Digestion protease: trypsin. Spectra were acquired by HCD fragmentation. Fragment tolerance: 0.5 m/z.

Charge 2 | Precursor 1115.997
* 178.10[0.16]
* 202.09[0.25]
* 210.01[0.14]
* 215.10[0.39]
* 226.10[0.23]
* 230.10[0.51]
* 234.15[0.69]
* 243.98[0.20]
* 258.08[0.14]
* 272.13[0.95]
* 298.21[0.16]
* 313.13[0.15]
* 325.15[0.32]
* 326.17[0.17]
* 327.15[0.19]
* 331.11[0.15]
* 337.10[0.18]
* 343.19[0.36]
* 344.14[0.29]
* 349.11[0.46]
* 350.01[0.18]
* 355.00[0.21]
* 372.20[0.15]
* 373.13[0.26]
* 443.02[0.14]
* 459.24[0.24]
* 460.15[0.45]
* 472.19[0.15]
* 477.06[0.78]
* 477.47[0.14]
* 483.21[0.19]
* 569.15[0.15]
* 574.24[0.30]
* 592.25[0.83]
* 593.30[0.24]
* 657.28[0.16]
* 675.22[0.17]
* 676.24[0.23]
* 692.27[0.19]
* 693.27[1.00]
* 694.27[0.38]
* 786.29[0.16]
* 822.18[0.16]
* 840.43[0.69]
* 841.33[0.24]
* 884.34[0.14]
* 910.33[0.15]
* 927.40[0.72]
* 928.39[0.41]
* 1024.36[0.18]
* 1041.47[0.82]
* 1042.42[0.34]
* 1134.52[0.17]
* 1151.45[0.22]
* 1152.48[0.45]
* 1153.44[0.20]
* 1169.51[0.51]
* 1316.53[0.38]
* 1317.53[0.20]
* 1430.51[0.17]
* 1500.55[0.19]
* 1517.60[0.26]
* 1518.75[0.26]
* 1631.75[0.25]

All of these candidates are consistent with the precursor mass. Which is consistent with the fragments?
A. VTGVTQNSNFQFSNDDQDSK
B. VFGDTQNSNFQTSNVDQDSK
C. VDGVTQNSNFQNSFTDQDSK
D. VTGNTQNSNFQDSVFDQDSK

VDGVTQNSNFQNSFTDQDSK, choice C.

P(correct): 99%
Fragment ions: y6 = 693.27 | b3 = 272.13 | y5 = 592.25 | y9 = 1041.47 | y4 = 477.06 | y8 = 927.40 | y7 = 840.43 | y2 = 234.15 | y10 = 1169.51 | y3 = 349.11 | y10-NH3 = 1152.48 | y8 iso1 = 928.39 | b2 = 215.10 | y11 = 1316.53 | y6 iso1 = 694.27 | a4 = 343.19 | y9 iso1 = 1042.42 | y5-H2O = 574.24 | y13 iso1 = 1518.75 | y13 = 1517.60 | y14 = 1631.75 | y7 iso1 = 841.33 | y5 iso1 = 593.30 | y4-H2O = 459.24 | y6-NH3 = 676.24 | y10-H2O = 1151.45 | y11 iso1 = 1317.53 | y10-NH3 iso1 = 1153.44 | a3 = 243.98 | y13-NH3 = 1500.55 | y9-NH3 = 1024.36 | y6-H2O = 675.22 | y12 = 1430.51 | y3-H2O = 331.11 | y8-NH3 = 910.33 | b5 = 472.19